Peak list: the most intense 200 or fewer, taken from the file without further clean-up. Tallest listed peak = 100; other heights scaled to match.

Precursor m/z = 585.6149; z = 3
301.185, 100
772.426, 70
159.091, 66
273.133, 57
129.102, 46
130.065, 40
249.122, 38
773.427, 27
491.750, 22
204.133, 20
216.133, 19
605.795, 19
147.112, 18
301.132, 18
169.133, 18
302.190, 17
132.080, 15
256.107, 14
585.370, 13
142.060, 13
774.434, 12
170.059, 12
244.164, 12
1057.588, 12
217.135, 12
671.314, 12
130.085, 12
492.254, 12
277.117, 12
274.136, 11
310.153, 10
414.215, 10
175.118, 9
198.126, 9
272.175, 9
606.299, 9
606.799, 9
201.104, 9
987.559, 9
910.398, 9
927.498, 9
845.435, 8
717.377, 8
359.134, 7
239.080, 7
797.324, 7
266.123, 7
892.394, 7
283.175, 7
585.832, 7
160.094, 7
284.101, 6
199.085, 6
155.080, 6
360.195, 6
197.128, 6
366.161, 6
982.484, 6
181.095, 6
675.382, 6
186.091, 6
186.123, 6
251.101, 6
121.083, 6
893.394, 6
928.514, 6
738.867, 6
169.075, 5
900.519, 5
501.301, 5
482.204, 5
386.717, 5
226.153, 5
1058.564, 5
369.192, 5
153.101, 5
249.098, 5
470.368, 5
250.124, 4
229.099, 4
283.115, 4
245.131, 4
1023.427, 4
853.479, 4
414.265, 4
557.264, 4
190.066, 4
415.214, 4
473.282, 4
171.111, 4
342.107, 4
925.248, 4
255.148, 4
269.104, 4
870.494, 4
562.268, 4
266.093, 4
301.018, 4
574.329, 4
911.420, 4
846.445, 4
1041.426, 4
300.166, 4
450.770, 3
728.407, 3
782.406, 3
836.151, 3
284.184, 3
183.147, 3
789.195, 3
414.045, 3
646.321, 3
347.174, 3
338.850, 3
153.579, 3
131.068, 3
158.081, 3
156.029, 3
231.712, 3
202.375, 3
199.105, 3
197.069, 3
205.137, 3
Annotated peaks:
147.112  y1 +K
204.133  y2 +G
301.185  y3 +P
414.265  y4 +L
501.301  y5 +S
717.377  y7 +TD
845.435  y8 +Q
982.484  y9 +H
491.750  y9++
557.264  y10++ +M
605.795  y11++ +P
671.314  y12++ +M
301.132  b2 +NW
414.215  b3 +L
910.398  b7
129.102  y1-H2O
130.085  y1-NH3
186.123  y2-H2O
283.175  y3-H2O
283.115  b2-H2O
284.101  b2-NH3
892.394  b7-H2O
273.133  a2
366.161  internal PMH
159.091  imm. W
160.094  imm. W isotope
205.137  y2 isotope
274.136  a2 isotope
302.190  y3 isotope
415.214  b3 isotope
492.254  y9++ isotope
606.299  y11++ isotope
606.799  y11++ 2nd isotope
846.445  y8 isotope
893.394  b7-H2O isotope
Putative peptide: NWLMPMHQTDSLPGK
Match probability: 0.99
Formula: C77H119N21O22S2
Monoisotopic mass: 1753.8280 Da
Precursor mass error: -2.9 ppm
Explained intensity: 45%
Bond coverage: 12 of 14
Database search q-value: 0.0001
Observed mass: 1753.823 Da
Likely interfering peptide: FEWGDMSKPTTLQGR (3+), giving y1 175.118, b2 277.117, y3 360.195, y4 473.282, y5 574.329, y7 772.426, y8 900.519, y9 987.559

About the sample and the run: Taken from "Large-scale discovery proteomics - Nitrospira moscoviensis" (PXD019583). Sample origin: Nitrospira moscoviensis. Sample details: run type: fraction series; strain: M-1; genome: NZ_CP011801.1; material: cells; medium: NOB mineral salts medium with nitrite; setting: membrane bioreactor, steady state; extract: soluble protein fraction, high pH reversed-phase fractionated; fraction: high pH fraction 7. The protease used was trypsin. Tandem mass spectra were obtained on Q Exactive.